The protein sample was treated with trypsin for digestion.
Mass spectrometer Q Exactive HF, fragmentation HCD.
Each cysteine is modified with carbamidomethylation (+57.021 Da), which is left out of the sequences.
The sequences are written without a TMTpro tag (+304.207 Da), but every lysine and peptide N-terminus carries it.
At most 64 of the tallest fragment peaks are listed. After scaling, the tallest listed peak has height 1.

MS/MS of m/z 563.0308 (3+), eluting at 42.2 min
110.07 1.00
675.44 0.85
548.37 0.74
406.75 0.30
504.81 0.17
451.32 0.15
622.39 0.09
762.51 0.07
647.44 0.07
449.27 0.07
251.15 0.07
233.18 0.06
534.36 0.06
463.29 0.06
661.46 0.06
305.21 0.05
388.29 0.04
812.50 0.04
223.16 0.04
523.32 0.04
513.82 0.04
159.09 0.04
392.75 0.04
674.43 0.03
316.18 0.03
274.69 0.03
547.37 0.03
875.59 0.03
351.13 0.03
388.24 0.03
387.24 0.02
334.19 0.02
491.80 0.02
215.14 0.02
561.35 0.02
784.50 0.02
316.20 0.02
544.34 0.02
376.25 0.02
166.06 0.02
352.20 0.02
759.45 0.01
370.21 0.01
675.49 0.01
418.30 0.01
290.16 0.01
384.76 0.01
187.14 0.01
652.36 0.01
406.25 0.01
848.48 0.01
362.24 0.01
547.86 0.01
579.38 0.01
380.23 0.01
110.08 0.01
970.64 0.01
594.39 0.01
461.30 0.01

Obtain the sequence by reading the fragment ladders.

For precursor m/z 563.0308 and charge 3+: neutral mass 1686.071 Da.

Series: y; read from: C-terminus; start: water plus a proton (19.018):
y1 451.32: +432.30 = K(+304.21)
y2 548.37: +97.05 = P
y3 661.46: +113.09 = L/I
y4 762.51: +101.05 = T
y5 875.59: +113.08 = L/I
Subtract the last y ion from the whole peptide (MH+): 811.49 = an unassigned stretch

b series from the N-terminal end, starting value H+ (1.007):
b1 362.24: +361.23 = G with the terminal +304.21
b2 449.27: +87.03 = S
b4 675.44: +226.17 = maybe L/I + L/I
b5 812.50: +137.06 = H

Together the steps give GS<gap 226.17>HLTLPK, with each open stretch written as its mass. L = Leu or Ile.

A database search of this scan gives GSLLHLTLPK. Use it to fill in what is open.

The gap of 226.17 is LL, calculated 226.168.
Calculated mass 1686.069 Da; observed 1686.071 Da.

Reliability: 0.99
Labelled peaks: [(110.07, "imm. H"), (675.44, "b4"), (548.37, "y2"), (406.75, "b5++"), (504.81, "b7-H2O++"), (451.32, "y1"), (762.51, "y4"), (647.44, "a4"), (449.27, "b2"), (251.15, "internal LH"), (534.36, "a3"), (463.29, "b6++"), (661.46, "y3"), (305.21, "intact tag"), (812.50, "b5"), (223.16, "internal LH-CO"), (513.82, "b7++"), (274.69, "y2++"), (875.59, "y5"), (334.19, "internal HLT-H2O"), (215.14, "internal LT"), (561.35, "b8-H2O++"), (784.50, "a5"), (544.34, "b3-H2O"), (352.20, "internal HLT"), (187.14, "internal LT-CO"), (362.24, "b1")]